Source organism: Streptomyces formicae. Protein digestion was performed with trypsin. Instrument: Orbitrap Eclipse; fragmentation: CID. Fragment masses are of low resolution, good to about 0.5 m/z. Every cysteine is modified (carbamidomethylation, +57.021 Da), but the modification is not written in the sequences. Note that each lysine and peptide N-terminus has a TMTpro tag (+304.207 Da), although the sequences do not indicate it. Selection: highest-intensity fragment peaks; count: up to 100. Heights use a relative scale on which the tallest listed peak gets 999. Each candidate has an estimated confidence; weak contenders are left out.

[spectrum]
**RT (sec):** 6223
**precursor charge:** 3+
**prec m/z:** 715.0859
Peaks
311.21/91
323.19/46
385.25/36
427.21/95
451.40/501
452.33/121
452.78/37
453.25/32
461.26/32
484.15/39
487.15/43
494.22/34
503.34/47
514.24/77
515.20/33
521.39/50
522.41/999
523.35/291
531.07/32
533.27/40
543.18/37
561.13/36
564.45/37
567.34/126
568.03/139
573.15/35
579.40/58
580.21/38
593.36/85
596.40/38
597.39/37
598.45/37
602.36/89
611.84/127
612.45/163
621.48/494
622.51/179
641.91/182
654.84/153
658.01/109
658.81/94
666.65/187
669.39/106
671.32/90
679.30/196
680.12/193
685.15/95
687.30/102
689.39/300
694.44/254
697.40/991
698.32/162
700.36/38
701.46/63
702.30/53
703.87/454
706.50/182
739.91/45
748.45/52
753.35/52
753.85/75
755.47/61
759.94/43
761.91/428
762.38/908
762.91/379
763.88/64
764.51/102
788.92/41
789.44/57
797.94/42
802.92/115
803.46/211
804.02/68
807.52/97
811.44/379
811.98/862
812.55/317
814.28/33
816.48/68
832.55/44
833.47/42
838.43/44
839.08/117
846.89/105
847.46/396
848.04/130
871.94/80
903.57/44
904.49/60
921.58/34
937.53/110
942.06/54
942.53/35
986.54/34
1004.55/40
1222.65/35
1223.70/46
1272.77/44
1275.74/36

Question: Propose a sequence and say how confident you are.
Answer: VELSVATFANWVAK
Match probability: 0.99

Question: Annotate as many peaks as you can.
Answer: 522.41 y2, 762.38 b11++, 451.40 y1, 621.48 y3, 847.46 b13++, 811.44 b12++, 523.35 y2 isotope, 622.51 y3 isotope, 611.84 b9++ or y8-H2O++, 567.34 b8-H2O++, 452.33 y1 isotope, 807.52 y4, 311.21 y3++, 832.55 b5, 533.27 b2, 1004.55 b7, 921.58 y5

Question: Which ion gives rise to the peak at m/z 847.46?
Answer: m/z 847.46 is labelled b13++, which refers to the first 13 residues (VELSVATFANWVA), charge 2+.

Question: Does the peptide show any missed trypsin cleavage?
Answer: No site was missed.

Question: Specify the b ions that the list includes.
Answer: b2, b5, b7, b11, b12 and b13.

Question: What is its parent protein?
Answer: TIGR03089 family protein (J4032_32200, A0ABY3WSA2), residues 36 to 49; it is shared, with other genes numbering 1.